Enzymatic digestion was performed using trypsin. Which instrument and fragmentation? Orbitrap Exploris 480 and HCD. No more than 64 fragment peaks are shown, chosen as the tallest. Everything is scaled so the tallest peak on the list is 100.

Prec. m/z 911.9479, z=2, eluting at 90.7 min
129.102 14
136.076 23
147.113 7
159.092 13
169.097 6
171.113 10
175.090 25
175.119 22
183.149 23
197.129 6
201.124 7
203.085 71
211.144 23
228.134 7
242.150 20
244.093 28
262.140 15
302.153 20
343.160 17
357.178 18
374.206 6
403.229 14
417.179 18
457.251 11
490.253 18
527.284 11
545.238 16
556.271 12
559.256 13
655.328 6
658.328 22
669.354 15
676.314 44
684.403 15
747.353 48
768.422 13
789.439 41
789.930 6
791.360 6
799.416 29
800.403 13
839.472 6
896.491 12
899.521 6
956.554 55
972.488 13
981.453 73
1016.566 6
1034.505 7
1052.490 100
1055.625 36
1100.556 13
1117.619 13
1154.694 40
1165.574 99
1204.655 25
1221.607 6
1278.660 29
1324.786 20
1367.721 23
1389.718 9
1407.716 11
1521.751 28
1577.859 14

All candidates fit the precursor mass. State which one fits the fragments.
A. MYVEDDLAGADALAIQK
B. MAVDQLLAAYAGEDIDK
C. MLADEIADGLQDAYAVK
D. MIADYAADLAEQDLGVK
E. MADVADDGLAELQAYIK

B. Ion matches (b and y): 1 for A, 15 for B, 1 for C, 1 for D and 3 for E.

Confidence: confident
Ion assignments: 147.113 y1; 262.140 y2; 490.253 y4; 676.314 y6; 747.353 y7; 981.453 y9; 1052.490 y10; 1165.574 y11; 1278.660 y12; 1521.751 y14; 203.085 b2; 302.153 b3; 417.179 b4; 545.238 b5; 658.328 b6; 129.102 y1-H2O; 175.090 a2; 171.113 AV internal; 242.150 QL internal; 244.093 DQ internal; 343.160 VDQ internal; 357.178 DQL internal; 136.076 imm Y